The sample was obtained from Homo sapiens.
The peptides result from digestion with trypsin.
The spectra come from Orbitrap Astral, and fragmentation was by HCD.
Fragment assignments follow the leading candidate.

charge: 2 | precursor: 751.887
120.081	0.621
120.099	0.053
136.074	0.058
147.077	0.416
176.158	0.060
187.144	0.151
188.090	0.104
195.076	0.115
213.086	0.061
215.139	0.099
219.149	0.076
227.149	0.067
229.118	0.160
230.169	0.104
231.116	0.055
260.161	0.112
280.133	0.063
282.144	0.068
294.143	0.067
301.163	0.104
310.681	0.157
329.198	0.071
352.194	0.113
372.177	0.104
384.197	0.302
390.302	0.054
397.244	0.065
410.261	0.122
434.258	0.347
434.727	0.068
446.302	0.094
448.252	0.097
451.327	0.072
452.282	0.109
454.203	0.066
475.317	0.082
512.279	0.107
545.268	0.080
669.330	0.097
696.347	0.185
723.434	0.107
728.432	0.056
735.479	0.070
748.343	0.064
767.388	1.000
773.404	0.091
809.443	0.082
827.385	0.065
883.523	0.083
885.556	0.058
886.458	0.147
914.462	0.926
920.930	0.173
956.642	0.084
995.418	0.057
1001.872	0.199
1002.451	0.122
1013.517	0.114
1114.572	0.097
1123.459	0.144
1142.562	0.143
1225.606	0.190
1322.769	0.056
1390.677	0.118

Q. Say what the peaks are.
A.
* 120.081 = immonium F
* 147.077 = y1+
* 187.144 = internal TL-CO
* 215.139 = internal TL
* 229.118 = internal VE
* 260.161 = y2+
* 434.258 = b1+
* 696.347 = b3+
* 767.388 = b4+
* 886.458 = a5+
* 914.462 = b5+
* 1013.517 = b6+
* 1114.572 = a7+
* 1142.562 = b7+
* 1225.606 = b8-H2O+

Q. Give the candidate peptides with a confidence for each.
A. [+304.2071]-EFDAFVETLQ
Match probability: 99%